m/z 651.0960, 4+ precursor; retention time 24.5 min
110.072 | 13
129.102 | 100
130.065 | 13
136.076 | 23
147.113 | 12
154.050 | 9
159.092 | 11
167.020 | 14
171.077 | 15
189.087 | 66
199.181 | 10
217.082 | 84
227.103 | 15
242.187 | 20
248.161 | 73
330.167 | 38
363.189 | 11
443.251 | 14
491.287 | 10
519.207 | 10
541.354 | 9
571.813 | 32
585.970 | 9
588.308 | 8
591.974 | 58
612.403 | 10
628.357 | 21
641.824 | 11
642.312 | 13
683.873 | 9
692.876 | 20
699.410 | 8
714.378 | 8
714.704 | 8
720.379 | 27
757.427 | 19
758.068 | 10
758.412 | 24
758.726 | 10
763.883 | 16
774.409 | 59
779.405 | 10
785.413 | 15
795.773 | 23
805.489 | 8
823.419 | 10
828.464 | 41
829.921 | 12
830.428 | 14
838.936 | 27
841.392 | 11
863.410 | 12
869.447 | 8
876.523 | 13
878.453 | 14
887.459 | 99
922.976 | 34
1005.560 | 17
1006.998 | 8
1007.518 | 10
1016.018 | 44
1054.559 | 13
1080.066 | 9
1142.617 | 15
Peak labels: 110.072 [H immonium], 129.102 [y1-H2O], 136.076 [Y immonium], 147.113 [y1], 159.092 [W immonium], 189.087 [a2], 217.082 [b2], 227.103 [internal-PE], 242.187 [internal-LK], 248.161 [y2], 330.167 [b3], 363.189 [y3], 443.251 [b4], 491.287 [y4], 519.207 [internal-PEYE], 541.354 [internal-ILKW], 571.813 [y10²⁺], 591.974 [y15³⁺], 628.357 [y11²⁺], 683.873 [y12-H2O²⁺], 692.876 [y12²⁺], 720.379 [y18³⁺], 757.427 [b6], 758.068 [y19³⁺], 774.409 [y13²⁺], 785.413 [b20³⁺], 795.773 [y20³⁺], 805.489 [y7], 828.464 [b7], 829.921 [y14-H2O²⁺], 830.428 [y14-H2O²⁺ isotope], 838.936 [y14²⁺], 876.523 [y8], 878.453 [y15-H2O²⁺], 887.459 [y15²⁺], 922.976 [y16²⁺], 1005.560 [y9], 1016.018 [y17²⁺], 1054.559 [b9], 1080.066 [y18²⁺], 1142.617 [y10]
Putative IDs:
  SEILKWAPEYEIHEASKVKDTK | 99%
Chemical formula: C118H185N29O37; Monoisotopic mass: 2600.3486 Da; Precursor mass error: +2.4 ppm; Bond coverage: 18 of 21; Taxon: Methanococcus maripaludis; Order not fixed by the main ion series: S1-E2, S16-V18

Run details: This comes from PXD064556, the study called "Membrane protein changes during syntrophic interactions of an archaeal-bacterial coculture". Species listed for the study: Nitratidesulfovibrio vulgaris str. Hildenborough and Methanococcus maripaludis S2. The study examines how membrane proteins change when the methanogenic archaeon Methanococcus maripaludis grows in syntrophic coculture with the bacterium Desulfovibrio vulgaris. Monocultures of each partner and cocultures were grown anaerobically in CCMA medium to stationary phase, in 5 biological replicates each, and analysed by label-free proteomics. Conditions of this sample: treatment: monoculture; material: whole cells; medium: CCMA medium, anaerobic, 37 °C; time: stationary phase. The digestion used trypsin. Mass spectrometer Orbitrap Exploris 480, fragmentation HCD.